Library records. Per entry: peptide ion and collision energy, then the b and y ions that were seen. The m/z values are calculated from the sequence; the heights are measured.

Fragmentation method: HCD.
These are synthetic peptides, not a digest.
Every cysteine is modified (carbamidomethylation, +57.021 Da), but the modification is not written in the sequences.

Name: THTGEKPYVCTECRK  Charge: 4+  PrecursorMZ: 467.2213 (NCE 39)
<peaks>
147.113 (39) = y_1;
239.114 (100) = b_2;
303.214 (6) = y_2;
340.162 (12) = b_3;
397.183 (6) = b_4;
427.186 (20) = y_6++;
463.245 (37) = y_3;
476.721 (10) = y_7++;
507.256 (5) = b_9++;
526.226 (5) = b_5;
558.252 (17) = y_8++;
592.287 (22) = y_4;
606.779 (22) = y_9++;
654.321 (7) = b_6;
693.335 (38) = y_5;
853.365 (53) = y_6;
952.434 (25) = y_7;
1115.497 (16) = y_8;
1212.550 (8) = y_9
</peaks>

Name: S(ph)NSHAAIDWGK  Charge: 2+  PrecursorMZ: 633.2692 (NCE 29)
<peaks>
147.113 (35) = y_1;
204.134 (47) = y_2;
390.214 (100) = y_3;
449.233 (34) = y_8++;
492.749 (16) = y_9++;
505.241 (17) = y_4;
506.139 (9) = b_4;
549.770 (8) = y_10++;
577.177 (9) = b_5;
618.325 (11) = y_5;
648.214 (5) = b_6;
689.362 (40) = y_6;
760.399 (37) = y_7;
761.298 (6) = b_7;
876.325 (17) = b_8;
897.458 (22) = y_8
</peaks>

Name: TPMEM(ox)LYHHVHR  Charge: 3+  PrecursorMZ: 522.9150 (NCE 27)
<peaks>
175.119 (17) = y_1;
199.108 (17) = b_2;
274.656 (17) = y_4++;
312.178 (10) = y_2;
343.186 (10) = y_5++;
411.246 (15) = y_3;
424.717 (5) = y_6++;
481.259 (5) = y_7++;
548.305 (22) = y_4;
554.777 (24) = y_8++;
619.298 (54) = y_9++;
684.819 (100) = y_10++;
696.813 (2) = b_11++;
733.345 (39) = y_11++;
848.427 (5) = y_6;
1019.432 (2) = b_8
</peaks>

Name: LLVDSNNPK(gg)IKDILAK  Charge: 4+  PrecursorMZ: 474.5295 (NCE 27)
<peaks>
147.113 (13) = y_1;
218.150 (11) = y_2;
227.175 (42) = b_2;
331.234 (7) = y_3;
444.318 (7) = y_4;
446.258 (9) = b_11+++;
556.981 (7) = y_14+++;
559.345 (7) = y_5;
570.361 (42) = y_9++;
594.676 (3) = y_15+++;
627.382 (17) = y_10++;
684.404 (11) = y_11++;
727.920 (42) = y_12++;
785.433 (100) = y_13++;
834.968 (6) = y_14++
</peaks>

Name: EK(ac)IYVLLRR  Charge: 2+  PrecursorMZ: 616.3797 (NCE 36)
<peaks>
175.119 (91) = y_1;
279.198 (1) = y_4++;
300.155 (100) = b_2;
328.732 (5) = y_5++;
331.220 (5) = y_2;
410.264 (14) = y_6++;
413.239 (29) = b_3;
444.304 (10) = y_3;
466.806 (18) = y_7++;
551.858 (53) = y_8++;
557.388 (17) = y_4;
576.303 (9) = b_4;
656.457 (20) = y_5;
675.371 (5) = b_5;
788.455 (3) = b_6;
819.520 (38) = y_6;
901.539 (1) = b_7;
932.604 (25) = y_7;
1057.641 (23) = b_8
</peaks>

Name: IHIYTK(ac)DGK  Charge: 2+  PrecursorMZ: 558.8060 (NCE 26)
<peaks>
147.113 (1) = y_1;
204.134 (12) = y_2;
251.150 (74) = b_2;
319.161 (5) = y_3;
364.234 (26) = b_3;
489.267 (3) = y_4;
502.264 (76) = y_8++;
527.298 (3) = b_4;
590.314 (10) = y_5;
753.378 (47) = y_6;
866.462 (100) = y_7;
913.478 (11) = b_7;
970.499 (1) = b_8;
1003.521 (1) = y_8
</peaks>

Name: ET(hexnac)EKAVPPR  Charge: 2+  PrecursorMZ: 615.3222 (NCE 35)
<peaks>
175.119 (15) = y_1;
272.172 (5) = y_2;
334.216 (7) = y_6++;
369.224 (100) = y_3;
468.293 (34) = y_4;
539.330 (68) = y_5;
667.425 (32) = y_6;
796.468 (12) = y_7
</peaks>

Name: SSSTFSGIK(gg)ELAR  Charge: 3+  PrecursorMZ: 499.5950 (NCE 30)
<peaks>
175.071 (78) = b_2;
175.119 (33) = y_1;
246.156 (37) = y_2;
359.240 (43) = y_3;
365.714 (44) = y_5++;
422.256 (10) = y_6++;
450.767 (20) = y_7++;
488.283 (100) = y_4;
494.283 (46) = y_8++;
567.817 (50) = y_9++;
618.341 (16) = y_10++;
661.857 (33) = y_11++;
705.373 (11) = y_12++;
730.421 (98) = y_5;
843.505 (21) = y_6;
900.526 (60) = y_7;
987.558 (84) = y_8;
1134.627 (20) = y_9
</peaks>

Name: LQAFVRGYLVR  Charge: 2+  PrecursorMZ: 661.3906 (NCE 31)
<peaks>
175.119 (100) = y_1;
242.150 (58) = b_2;
274.187 (5) = y_2;
313.187 (27) = b_3;
387.271 (5) = y_3;
431.767 (2) = y_7++;
460.255 (5) = b_4;
468.259 (2) = b_8++;
505.301 (5) = y_8++;
524.801 (4) = b_9++;
540.819 (14) = y_9++;
550.335 (4) = y_4;
604.849 (8) = y_10++;
607.356 (30) = y_5;
715.425 (11) = b_6;
772.446 (3) = b_7;
935.510 (10) = b_8;
1048.594 (28) = b_9;
1080.631 (5) = y_9;
1147.662 (50) = b_10
</peaks>

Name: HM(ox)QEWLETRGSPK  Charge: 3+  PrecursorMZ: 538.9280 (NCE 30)
<peaks>
147.113 (25) = y_1;
244.166 (60) = y_2;
285.102 (30) = b_2;
323.188 (55) = y_6++;
364.645 (15) = b_5++;
387.709 (10) = y_7++;
413.160 (10) = b_3;
537.291 (25) = y_9++;
542.203 (55) = b_4;
601.812 (10) = y_10++;
642.793 (10) = b_10++;
645.368 (25) = y_6;
665.841 (50) = y_11++;
686.309 (100) = b_11++;
728.282 (45) = b_5;
739.359 (50) = y_12++;
774.410 (60) = y_7;
841.366 (15) = b_6;
887.495 (25) = y_8;
1073.574 (15) = y_9
</peaks>

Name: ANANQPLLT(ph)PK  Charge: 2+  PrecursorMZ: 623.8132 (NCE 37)
<peaks>
147.113 (16) = y_1;
186.087 (100) = b_2;
244.166 (58) = y_2;
257.124 (22) = b_3;
371.167 (14) = b_4;
425.180 (22) = y_3;
499.226 (5) = b_5;
538.264 (9) = y_4;
748.400 (74) = y_6;
990.502 (10) = y_8;
1061.539 (8) = y_9
</peaks>